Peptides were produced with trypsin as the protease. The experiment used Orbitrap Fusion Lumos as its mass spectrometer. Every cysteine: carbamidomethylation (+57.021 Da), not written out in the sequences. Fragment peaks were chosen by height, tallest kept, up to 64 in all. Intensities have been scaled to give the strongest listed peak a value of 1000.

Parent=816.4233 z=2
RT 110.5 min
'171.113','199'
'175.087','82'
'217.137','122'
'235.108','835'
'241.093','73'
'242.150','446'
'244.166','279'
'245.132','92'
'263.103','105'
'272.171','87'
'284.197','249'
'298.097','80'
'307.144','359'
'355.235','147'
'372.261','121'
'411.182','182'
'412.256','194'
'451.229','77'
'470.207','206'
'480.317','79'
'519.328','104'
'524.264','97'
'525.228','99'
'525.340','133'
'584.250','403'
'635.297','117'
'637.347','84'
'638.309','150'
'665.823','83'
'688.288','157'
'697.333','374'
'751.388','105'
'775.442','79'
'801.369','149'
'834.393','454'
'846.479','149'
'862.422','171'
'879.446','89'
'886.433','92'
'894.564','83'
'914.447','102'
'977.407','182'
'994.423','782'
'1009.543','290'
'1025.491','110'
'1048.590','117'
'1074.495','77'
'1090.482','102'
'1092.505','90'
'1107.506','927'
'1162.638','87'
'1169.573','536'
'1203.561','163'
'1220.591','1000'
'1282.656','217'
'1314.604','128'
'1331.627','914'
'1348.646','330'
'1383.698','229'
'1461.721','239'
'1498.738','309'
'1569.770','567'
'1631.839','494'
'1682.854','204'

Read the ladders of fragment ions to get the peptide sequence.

The 2+ precursor at m/z 816.4233 corresponds to a neutral mass of 1630.832 Da.

From the C-terminus, the y series, with water plus one proton (19.018) as its origin:
y2 307.144: +288.126 = a gap, perhaps C(+57.02) + K
y3 470.207: +163.063 = Y
y4 584.250: +114.043 = N
y5 697.333: +113.083 = L/I
y6 834.393: +137.060 = H
y7 994.423: +160.030 = C(+57.02)
y8 1107.506: +113.083 = L/I
y9 1220.591: +113.085 = L/I
y10 1348.646: +128.055 = Q
y11 1461.721: +113.075 = L/I
Interval from the last y ion to the full peptide (MH+): 170.12 = a gap, perhaps A + V, or G + L/I

b-ion series, N-terminus onward, starting at 1.007 (a proton):
b2 171.113: +170.106 = a gap, perhaps A + V, or G + L/I
b3 284.197: +113.084 = L/I
b4 412.256: +128.059 = Q
b5 525.340: +113.084 = L/I
b(n) 1048.590: +523.250 = a stretch of undetermined residues
b(n) 1162.638: +114.048 = N
Delta mass, final b ion to full peptide (MH+ minus water): 451.19 = a stretch of undetermined residues

What the steps support is [170.106]LQLLCHLNY[288.126]; they leave the rest open. L is written for L/I.

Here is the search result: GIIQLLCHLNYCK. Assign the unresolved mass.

GI accounts for the 170.106 gap (calc. 170.106).
C[+57.0215]K accounts for the 288.126 gap (calc. 288.126).
The whole peptide comes to 1630.832 Da, against 1630.832 measured.

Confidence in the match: 0.99
Labelled peaks: 171.113 b2 | 242.150 internal IQ | 284.197 b3 | 298.097 internal CH | 307.144 y2 | 355.235 internal IIQ | 411.182 internal LCH | 412.256 b4 | 470.207 y3 | 524.264 internal LLCH | 525.228 internal CHLN | 525.340 b5 | 584.250 y4 | 697.333 y5 | 834.393 y6 | 994.423 y7 | 1048.590 b9 | 1090.482 y8-NH3 | 1107.506 y8 | 1162.638 b10 | 1203.561 y9-NH3 | 1220.591 y9 | 1331.627 y10-NH3 | 1348.646 y10 | 1461.721 y11 | 1631.839 p
Likely also present: DFNGSLMLADTLCYAQQFKPK (3+, m/z 816.40): 244.166 y2 | 263.103 b2 | 372.261 y3 | 519.328 y4 | 775.442 y6 | 846.479 y7 | 1009.543 y8 | 1169.573 y9 | 1282.656 y10 | 1498.738 y12 | 1569.770 y13 | 1682.854 y14